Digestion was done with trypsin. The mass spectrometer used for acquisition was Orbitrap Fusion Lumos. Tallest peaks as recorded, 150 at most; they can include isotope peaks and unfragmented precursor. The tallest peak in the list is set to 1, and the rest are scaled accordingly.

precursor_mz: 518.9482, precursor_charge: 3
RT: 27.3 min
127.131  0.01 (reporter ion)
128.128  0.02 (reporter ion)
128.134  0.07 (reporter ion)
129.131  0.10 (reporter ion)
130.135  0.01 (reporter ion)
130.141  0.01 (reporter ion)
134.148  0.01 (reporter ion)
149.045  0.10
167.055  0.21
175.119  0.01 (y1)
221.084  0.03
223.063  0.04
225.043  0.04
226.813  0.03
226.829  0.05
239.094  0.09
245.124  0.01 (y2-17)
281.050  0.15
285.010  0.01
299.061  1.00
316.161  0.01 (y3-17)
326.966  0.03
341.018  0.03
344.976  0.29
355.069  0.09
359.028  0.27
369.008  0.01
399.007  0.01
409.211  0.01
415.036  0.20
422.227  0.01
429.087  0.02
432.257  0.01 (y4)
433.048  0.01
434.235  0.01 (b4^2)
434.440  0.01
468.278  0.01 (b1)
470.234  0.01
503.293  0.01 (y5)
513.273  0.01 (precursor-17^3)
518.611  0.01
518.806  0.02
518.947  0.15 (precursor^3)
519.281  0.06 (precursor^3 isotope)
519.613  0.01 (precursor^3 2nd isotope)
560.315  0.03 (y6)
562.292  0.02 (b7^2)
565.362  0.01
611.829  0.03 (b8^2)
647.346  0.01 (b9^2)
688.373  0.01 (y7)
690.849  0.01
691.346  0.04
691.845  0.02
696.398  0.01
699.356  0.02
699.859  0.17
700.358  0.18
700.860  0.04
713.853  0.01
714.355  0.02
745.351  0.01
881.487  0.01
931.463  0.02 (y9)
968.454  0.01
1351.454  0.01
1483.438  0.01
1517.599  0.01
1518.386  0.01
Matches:
1. [TMTpro]-YRDQQGAVASR (0.90)
Molecular formula: C59[13C]7H108N20[15N]2O21; Intensity explained: 16%; Bonds covered: 9 of 10; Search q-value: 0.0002; Observed mass: 1553.823 Da; Order not shown by the fragments: D3-Q4